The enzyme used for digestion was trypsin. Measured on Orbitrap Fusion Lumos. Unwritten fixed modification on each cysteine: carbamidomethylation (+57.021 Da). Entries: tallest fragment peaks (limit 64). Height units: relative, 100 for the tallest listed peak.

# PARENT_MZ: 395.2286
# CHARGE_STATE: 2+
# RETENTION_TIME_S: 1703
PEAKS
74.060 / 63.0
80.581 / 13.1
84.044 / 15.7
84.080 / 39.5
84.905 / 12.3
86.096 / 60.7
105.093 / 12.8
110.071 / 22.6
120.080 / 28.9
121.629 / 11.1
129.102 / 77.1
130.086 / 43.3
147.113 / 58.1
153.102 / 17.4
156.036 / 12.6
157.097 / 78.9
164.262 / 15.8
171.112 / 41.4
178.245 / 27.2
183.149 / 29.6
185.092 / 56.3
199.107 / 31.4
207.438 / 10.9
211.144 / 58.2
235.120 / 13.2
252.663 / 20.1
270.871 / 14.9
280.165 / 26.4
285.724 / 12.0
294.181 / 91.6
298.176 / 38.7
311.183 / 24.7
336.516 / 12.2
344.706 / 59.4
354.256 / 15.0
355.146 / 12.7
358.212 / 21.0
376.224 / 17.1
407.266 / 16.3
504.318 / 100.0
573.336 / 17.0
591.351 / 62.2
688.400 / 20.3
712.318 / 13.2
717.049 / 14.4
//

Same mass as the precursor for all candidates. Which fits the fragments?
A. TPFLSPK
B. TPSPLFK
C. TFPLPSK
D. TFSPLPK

Select B (TPSPLFK).

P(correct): 0.99
Fragment matches: 74.06 is a1, 84.08 is immonium K-17, 86.10 is immonium L/I, 120.08 is immonium F, 129.10 is y1-18, 130.09 is y1-17, 147.11 is y1, 157.10 is int PS-28, 171.11 is a2, 183.15 is int PL-28, 185.09 is int PS, 199.11 is b2, 211.14 is int PL, 252.66 is y4^2+, 280.17 is int SPL-18, 294.18 is y2, 298.18 is int SPL, 344.71 is y6^2+, 358.21 is int PLF, 407.27 is y3, 504.32 is y4, 573.34 is y5-18, 591.35 is y5, 688.40 is y6